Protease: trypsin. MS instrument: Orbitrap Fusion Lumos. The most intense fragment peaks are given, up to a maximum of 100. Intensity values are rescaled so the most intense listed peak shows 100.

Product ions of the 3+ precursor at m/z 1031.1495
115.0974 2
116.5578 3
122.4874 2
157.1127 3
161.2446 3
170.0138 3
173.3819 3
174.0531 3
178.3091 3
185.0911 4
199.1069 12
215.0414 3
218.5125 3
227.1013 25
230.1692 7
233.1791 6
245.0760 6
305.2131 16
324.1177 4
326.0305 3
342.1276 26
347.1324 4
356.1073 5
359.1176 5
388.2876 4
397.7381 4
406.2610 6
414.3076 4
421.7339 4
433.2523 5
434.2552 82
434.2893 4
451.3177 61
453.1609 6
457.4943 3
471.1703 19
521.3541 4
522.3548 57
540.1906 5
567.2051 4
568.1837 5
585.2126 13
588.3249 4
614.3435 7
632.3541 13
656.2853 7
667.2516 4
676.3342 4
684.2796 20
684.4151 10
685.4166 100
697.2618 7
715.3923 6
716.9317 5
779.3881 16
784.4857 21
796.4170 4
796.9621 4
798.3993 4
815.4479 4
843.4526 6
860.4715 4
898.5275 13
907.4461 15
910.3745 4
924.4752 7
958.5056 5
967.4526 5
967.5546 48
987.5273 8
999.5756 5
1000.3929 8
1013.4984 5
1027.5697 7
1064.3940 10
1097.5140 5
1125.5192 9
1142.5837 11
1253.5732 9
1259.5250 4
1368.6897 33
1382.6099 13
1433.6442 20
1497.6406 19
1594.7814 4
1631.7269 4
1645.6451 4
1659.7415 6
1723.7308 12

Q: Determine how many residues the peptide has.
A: 20 amino acid residues.

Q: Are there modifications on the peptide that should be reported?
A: Yes. Reportable: a TMTpro tag on the N-terminus, oxidation on M4, dioxidation on W6 and a TMTpro tag on K20.

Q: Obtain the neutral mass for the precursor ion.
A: 3090.427 Da = 3 × (m/z − 1.00728).

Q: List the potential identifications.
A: (tmtpro)-EPTM(ox)QW(diox)QEDPEPEDENVYAK(tmtpro) - 0.90

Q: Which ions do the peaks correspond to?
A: int(PT) = 199.1069, int(PE) = 227.1013, int(ED) = 245.0760, cleaved tag = 305.2131, int(EDP-H2O) = 324.1177, int(EDP) = 342.1276, int(QW(diox)) = 347.1324, int(DEN) = 359.1176, a1 = 406.2610, b1 = 434.2552, y1-NH3 = 434.2893, y1 = 451.3177, int(EDPE) = 471.1703, y2 = 522.3548, int(PEDEN) = 585.2126, b3-H2O = 614.3435, b3 = 632.3541, y9-NH3++ = 676.3342, int(PEDENV) = 684.2796, y3 = 685.4166, int(PEPEDE) = 697.2618, b4-CH4SO = 715.3923, b4 = 779.3881, y4 = 784.4857, b5-CH4SO = 843.4526, y5 = 898.5275, b5 = 907.4461, y6 = 1027.5697, a6 = 1097.5140, b6 = 1125.5192, b7 = 1253.5732, y9 = 1368.6897, b8 = 1382.6099, b9-CH4SO = 1433.6442, b9 = 1497.6406, y11 = 1594.7814, b11-CH4SO = 1659.7415, b11 = 1723.7308

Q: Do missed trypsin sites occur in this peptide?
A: Zero.

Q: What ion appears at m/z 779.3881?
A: m/z: 779.3881 | Ion: b4 | Description: the first 4 residues (EPTM), charge 1+

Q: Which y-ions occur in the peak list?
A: y1, y2, y3, y4, y5, y6, y9 and y11.